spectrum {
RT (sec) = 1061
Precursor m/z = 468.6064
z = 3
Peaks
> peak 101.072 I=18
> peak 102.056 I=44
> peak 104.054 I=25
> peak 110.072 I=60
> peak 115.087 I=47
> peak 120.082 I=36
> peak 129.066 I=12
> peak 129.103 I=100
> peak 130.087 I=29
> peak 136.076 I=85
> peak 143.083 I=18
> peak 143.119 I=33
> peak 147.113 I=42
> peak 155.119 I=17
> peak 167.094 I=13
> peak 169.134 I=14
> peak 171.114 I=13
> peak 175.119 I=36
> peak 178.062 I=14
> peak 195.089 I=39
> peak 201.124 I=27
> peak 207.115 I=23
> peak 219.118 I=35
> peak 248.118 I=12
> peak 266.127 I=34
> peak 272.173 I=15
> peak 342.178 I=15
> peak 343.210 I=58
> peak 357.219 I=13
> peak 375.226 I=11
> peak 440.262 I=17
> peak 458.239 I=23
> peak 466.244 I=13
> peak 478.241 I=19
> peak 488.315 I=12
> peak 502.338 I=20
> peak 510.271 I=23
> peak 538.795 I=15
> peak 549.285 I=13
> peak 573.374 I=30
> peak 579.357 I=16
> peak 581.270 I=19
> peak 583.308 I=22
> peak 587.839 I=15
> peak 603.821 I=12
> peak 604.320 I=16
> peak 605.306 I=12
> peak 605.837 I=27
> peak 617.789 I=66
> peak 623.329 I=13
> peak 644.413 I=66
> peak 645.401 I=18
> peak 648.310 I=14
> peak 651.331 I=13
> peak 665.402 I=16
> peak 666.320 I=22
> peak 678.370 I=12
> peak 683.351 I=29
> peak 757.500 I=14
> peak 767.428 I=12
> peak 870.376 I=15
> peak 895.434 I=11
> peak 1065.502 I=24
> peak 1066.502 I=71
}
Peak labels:
| m/z | ion |
|---|---|
| 147.113 | y1 |
| 502.338 | y4 |
| 573.374 | y5 |
| 644.413 | y6 |
| 757.500 | y7 |
| 579.357 | y11++ |
| 129.103 | y1-H2O |
| 130.087 | y1-NH3 |
| 219.118 | a2 |
| 101.072 | imm(Q) |
| 102.056 | imm(E) |
| 104.054 | imm(M) |
Proposed sequence: M(ox)VGITEIAAQKVK
Certainty: 0.99
Modified residues: oxidation on M1 | Precursor mass error: +8.5 ppm | Share of listed intensity explained: 26% | Taxon: Acididesulfobacillus acetoxydans | Neutral mass: 1402.797 Da | Residues the ladder does not order: M1-V2, G3-E6, Q10-V12
Probably mixed in: AYKFPDPQDPAR [z=3] - y1 175.119, y3 343.210, y4 458.239, b4 510.271, y6 683.351, y8 895.434

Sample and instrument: Sample origin: Acididesulfobacillus acetoxydans. Cleaved with trypsin. Fragmentation: HCD; instrument: Orbitrap Exploris 480.